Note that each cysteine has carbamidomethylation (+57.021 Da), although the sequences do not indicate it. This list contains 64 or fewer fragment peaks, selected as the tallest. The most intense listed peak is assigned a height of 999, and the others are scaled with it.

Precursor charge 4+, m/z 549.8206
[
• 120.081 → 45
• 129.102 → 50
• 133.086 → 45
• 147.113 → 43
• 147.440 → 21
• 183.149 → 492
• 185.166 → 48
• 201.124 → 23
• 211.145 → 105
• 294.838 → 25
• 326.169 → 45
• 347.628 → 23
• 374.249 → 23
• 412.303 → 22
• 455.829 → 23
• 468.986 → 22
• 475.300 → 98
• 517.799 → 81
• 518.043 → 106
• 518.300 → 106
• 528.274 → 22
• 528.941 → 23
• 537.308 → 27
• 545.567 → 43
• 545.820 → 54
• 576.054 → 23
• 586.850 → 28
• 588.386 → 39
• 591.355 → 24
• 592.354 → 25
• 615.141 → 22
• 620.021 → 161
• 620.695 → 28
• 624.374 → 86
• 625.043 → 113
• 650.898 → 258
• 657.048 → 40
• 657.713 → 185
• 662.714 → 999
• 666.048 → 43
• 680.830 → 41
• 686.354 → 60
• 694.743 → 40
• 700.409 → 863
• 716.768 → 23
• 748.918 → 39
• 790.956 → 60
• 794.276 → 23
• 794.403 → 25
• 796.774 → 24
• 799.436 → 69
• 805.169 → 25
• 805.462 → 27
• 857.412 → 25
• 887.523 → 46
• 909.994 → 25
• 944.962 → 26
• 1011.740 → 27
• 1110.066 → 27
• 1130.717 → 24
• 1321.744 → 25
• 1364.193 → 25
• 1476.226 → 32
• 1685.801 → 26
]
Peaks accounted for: 147.11 (y1+ +K) | 374.25 (y3+ +AR) | 475.30 (y4+ +T) | 588.39 (y5+ +I) | 650.90 (y11++) | 591.36 (y15+++) | 624.37 (y16+++ +V) | 662.71 (y17+++ +D) | 700.41 (y18+++ +I) | 211.15 (b2+ +PI) | 326.17 (b3+ +D) | 129.10 (y1-H2O+) | 183.15 (a2+) | 545.57 (precursor-NH3++++) | 545.82 (precursor-NH3++++ M+1)
Plausible peptides:
1. PIDVSRLDLRIGCIITARK [99%]
Modifications: only the fixed ones
Formula: C95H170N30O27S
Theoretical neutral mass: 2195.2572 Da
Error: -1.8 ppm
Species: Homo sapiens
Residues the ladder does not order: S5-D8, L9-I14, A17-R18

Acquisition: The sample analysed here came from Homo sapiens. The peptides come from proteins digested with trypsin. Fragmentation by HCD.